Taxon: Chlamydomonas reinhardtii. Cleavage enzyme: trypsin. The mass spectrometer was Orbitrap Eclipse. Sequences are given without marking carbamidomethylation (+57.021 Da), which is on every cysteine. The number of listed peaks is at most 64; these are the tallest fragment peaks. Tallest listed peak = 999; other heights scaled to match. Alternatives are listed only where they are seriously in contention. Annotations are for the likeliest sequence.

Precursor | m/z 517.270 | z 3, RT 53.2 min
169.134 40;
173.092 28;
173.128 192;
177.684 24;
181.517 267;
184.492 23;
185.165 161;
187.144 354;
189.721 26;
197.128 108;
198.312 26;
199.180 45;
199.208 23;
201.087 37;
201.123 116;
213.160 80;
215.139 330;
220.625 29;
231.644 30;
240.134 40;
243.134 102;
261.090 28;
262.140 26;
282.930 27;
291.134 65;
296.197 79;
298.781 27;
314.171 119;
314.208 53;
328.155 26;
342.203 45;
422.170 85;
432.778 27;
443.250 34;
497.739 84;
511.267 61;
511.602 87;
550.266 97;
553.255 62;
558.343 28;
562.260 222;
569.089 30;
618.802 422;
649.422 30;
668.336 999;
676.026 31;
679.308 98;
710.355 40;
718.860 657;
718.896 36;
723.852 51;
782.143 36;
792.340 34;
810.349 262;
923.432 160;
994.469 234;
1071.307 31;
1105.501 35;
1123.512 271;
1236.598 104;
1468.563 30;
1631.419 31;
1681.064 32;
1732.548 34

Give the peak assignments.
- y2, 262.140
- y3, 422.170
- y4, 550.266
- y5, 679.308
- y6, 810.349
- y7, 923.432
- y8, 994.469
- y8^2, 497.739
- y9, 1123.512
- y9^2, 562.260
- y10, 1236.598
- y10^2, 618.802
- y11^2, 668.336
- y12^2, 718.860
- b2, 215.139
- b3, 314.208
- y6-18, 792.340
- y9-18, 1105.501
- y9-18^2, 553.255
- b2-18, 197.128
- b3-18, 296.197
- a2, 187.144
- precursor-18^3, 511.267
- int EA-28, 173.092
- int TV-28, 173.128
- int VI-28, 185.165
- int EA, 201.087
- int TV, 201.123
- int VI, 213.160
- int IE, 243.134
- int ME, 261.090
- int IEA, 314.171
- int VIE, 342.203
- int TVIE, 443.250
- precursor-18^3 M+1, 511.602

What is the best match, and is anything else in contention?
ITVIEALMEKCDK, confident, 99%

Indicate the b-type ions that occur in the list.
b2 and b3.